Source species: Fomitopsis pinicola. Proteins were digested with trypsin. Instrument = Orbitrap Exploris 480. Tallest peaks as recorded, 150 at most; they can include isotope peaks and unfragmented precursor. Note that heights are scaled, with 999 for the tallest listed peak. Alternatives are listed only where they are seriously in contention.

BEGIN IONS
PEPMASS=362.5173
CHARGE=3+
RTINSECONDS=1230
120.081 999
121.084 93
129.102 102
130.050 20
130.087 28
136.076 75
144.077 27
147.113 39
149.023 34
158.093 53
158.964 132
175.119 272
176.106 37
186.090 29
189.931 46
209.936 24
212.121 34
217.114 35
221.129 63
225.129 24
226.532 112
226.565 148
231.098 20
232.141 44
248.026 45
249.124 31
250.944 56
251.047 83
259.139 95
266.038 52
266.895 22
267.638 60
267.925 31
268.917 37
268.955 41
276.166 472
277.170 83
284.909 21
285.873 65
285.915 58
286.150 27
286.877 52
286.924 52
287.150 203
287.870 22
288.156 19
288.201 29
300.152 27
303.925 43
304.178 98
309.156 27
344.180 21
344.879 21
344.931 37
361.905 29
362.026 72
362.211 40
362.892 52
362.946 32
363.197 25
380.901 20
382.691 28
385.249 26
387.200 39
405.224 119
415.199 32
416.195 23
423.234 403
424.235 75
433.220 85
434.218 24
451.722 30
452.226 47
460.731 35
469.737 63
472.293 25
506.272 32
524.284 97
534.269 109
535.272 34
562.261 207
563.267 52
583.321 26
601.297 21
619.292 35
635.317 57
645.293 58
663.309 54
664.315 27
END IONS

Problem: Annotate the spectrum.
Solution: 175.119 [y1 +R] | 276.166 [y2 +T] | 423.234 [y3 +F] | 212.121 [y3^2+] | 524.284 [y4 +T] | 469.737 [y7^2+ +REE] | 304.178 [b2 +FR] | 433.220 [b3 +E] | 217.114 [b3^2+] | 562.261 [b4 +E] | 663.309 [b5 +T] | 158.093 [y1-NH3] | 259.139 [y2-NH3] | 506.272 [y4-H2O] | 635.317 [y5-H2O] | 460.731 [y7-H2O^2+] | 287.150 [b2-NH3] | 144.077 [b2-NH3^2+] | 416.195 [b3-NH3] | 645.293 [b5-H2O] | 405.224 [a3] | 534.269 [a4] | 221.129 [internal TF-CO] | 231.098 [internal ET] | 249.124 [internal TF] | 286.150 [internal RE] | 120.081 [Imm-F] | 121.084 [Imm-F M+1] | 277.170 [y2 M+1] | 424.235 [y3 M+1] | 535.272 [a4 M+1] | 563.267 [b4 M+1] | 664.315 [b5 M+1]

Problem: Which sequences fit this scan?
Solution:
1. FREETFTR	99%

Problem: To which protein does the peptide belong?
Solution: NAD-specific glutamate dehydrogenase (DAEQUDRAFT_669360, A0A165QKH6, Daedalea quercina), residues 390 to 397 (not unique: other genes encoding it, 1).

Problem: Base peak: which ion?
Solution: The peak at m/z 120.081 is the ion Imm-F, which here means the immonium ion of phenylalanine.

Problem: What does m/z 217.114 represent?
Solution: For m/z 217.114, the assignment is b3^2+: the first 3 residues (FRE), charge 2+.

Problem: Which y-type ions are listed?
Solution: y1, y2, y3, y4 and y7.